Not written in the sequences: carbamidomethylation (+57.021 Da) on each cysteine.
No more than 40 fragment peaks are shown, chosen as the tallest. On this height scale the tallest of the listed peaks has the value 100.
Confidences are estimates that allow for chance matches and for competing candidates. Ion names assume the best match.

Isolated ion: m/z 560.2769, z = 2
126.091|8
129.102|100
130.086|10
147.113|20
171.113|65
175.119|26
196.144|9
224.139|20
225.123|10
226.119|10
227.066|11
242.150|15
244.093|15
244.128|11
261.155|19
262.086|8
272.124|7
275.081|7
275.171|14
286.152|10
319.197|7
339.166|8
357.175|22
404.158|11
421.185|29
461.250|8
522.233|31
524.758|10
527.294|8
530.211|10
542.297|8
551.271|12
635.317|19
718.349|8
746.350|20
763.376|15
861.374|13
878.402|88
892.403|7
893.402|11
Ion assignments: y1 +K 147.113; y2 +N 261.155; y3 +C 421.185; y4 +T 522.233; y5 +L 635.317; y6 +Q 763.376; y7 +D 878.402; b2 +(+42.01)-AK 242.150; b3 +D 357.175; y1-H2O 129.102; y1-NH3 130.086; y2-NH3 244.128; y3-NH3 404.158; y6-NH3 746.350; y7-NH3 861.374; b2-H2O 224.139; b2-NH3 225.123; b3-H2O 339.166; precursor-H2O 2+ 551.271; DQ internal 244.093; TC internal 262.086; CN internal 275.081
Potential peptides:
* (+42.01)-AKDQLTCNK - 99%
Formula: C45H78N14O17S | Precursor error: +0.2 ppm | Bonds covered: 7 of 8 | Organism: Homo sapiens

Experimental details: Organism: Homo sapiens. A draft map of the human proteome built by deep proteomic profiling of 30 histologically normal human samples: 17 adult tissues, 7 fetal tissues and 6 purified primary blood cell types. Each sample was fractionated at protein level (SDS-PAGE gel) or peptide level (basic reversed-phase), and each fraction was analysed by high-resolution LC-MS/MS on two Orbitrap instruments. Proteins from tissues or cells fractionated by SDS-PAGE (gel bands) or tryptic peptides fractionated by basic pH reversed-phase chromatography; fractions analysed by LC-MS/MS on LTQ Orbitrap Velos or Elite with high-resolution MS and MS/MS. Sample conditions: clinical group: histologically normal; time: adult; material: testis; extract: SDS-PAGE gel protein fractionation; method: gel fractionation, LTQ Orbitrap Elite; fraction: 07. Protease: trypsin. The method of fragmentation was HCD.